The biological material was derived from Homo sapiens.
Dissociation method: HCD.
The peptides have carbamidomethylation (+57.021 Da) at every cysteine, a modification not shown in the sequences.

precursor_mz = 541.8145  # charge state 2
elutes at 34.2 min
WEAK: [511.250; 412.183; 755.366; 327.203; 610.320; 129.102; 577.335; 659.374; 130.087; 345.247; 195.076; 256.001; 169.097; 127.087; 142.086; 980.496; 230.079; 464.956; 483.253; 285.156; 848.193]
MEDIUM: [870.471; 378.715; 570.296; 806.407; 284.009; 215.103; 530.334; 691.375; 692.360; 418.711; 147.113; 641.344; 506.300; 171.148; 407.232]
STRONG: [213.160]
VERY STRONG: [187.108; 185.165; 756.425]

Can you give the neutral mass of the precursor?
That works out to 1081.614 Da: (m/z − 1.00728) × 2.

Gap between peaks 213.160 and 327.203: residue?
It works out to 114.043, which fits asparagine (N) (residue mass 114.043).

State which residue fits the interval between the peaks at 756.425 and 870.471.
The step is 114.046; asparagine (N) has residue mass 114.043 and matches it.

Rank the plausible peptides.
LVNPEGQVVK
Match confidence: 0.99
Other candidates: none close

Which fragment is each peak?
185.165: a2
756.425: y7
213.160: b2
870.471: y8
378.715: y7²⁺
530.334: y5
147.113: y1
407.232: b4-NH3
511.250: internal PEGQV
412.183: internal PEGQ
327.203: b3
610.320: b6
129.102: y1-H2O
659.374: y6
130.087: y1-NH3
345.247: y3
285.156: internal GQV

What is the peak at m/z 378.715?
m/z 378.715 = y7²⁺; the last 7 residues (PEGQVVK), charge 2+.

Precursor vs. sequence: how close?
Calc. m/z 541.8139, error +1.2 ppm.

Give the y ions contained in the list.
y1, y3, y5, y6, y7 and y8.